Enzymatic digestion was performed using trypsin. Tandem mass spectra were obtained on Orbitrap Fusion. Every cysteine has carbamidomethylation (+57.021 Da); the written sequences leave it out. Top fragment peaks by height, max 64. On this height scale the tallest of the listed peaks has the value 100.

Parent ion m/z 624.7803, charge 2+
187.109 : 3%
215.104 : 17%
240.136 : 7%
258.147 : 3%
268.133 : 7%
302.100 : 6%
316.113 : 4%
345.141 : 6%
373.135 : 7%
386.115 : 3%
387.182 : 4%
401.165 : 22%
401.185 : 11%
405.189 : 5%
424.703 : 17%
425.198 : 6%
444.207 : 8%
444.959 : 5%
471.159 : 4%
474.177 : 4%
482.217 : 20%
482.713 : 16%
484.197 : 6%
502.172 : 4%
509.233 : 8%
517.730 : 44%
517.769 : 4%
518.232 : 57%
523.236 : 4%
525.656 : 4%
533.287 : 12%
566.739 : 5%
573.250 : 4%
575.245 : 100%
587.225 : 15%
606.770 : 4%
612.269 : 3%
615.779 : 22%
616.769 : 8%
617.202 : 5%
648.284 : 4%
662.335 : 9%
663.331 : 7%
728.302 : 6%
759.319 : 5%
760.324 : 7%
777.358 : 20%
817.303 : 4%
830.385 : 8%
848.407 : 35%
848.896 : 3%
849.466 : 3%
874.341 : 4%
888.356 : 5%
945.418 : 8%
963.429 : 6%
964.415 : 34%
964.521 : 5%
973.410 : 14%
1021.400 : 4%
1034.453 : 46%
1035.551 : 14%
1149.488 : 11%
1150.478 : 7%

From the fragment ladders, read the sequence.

The precursor at m/z 624.7803, charge 2+, has a neutral mass of 1247.546 Da.

The y series is read from the C-terminus and starts from water plus a proton (19.018):
y? 533.287: +514.269 = a gap that this step does not resolve
y? 662.335: +129.048 = E
y? 777.358: +115.023 = D
y? 848.407: +71.049 = A
y? 963.429: +115.022 = D
y? 1034.453: +71.024 = A
y? 1149.488: +115.035 = D
Gap from the last y ion to MH+: 99.07 = V

Reading the b ions from the N-terminus, with a proton (1.007) as the start:
b2 215.104: +214.097 = maybe D + V; order not shown
b? 401.165: +186.061 = maybe W, or A + D, or E + G; order not shown
b? 587.225: +186.060 = maybe W, or A + D, or E + G; order not shown
b? 973.410: +386.185 = a gap that this step does not resolve
Final b -> MH+ less water: 257.13 = maybe A + W, or E + K, or R + T; order not shown

From b 973.410, y 533.287 and the neutral mass: 257.14 = maybe A + W, or E + K, or R + T; order not shown

Together the steps give VDADADE[257.14 Da][257.13 Da], with each open stretch written as its mass.

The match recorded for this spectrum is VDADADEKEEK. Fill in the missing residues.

- KE: calculated 257.138, observed 257.14
- EK: calculated 257.138, observed 257.13
Its calculated mass is 1247.552 Da, and the precursor gives 1247.546.

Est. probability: 99%
Matched peaks: y10 2+ at 575.245 | y9 2+ isotope at 518.232 | y9 at 1034.453 | y9 2+ at 517.730 | y7 at 848.407 | b4 at 401.165 | precursor-H2O 2+ at 615.779 | y6 at 777.358 | y8 2+ at 482.217 | y7 2+ at 424.703 | b2 at 215.104 | b6 at 587.225 | b9 at 973.410 | y4 at 533.287 | y10 at 1149.488 | y5 at 662.335 | internal-ADEK at 444.207 | y7-H2O at 830.385 | y8-H2O at 945.418 | b3-H2O at 268.133 | internal-DADA at 373.135 | y6-NH3 at 760.324 | internal-DAD at 302.100 | y8 at 963.429 | y10-NH3 2+ at 566.739 | internal-ADE at 316.113 | y3-H2O at 387.182 | a2 at 187.109 | a3 at 258.147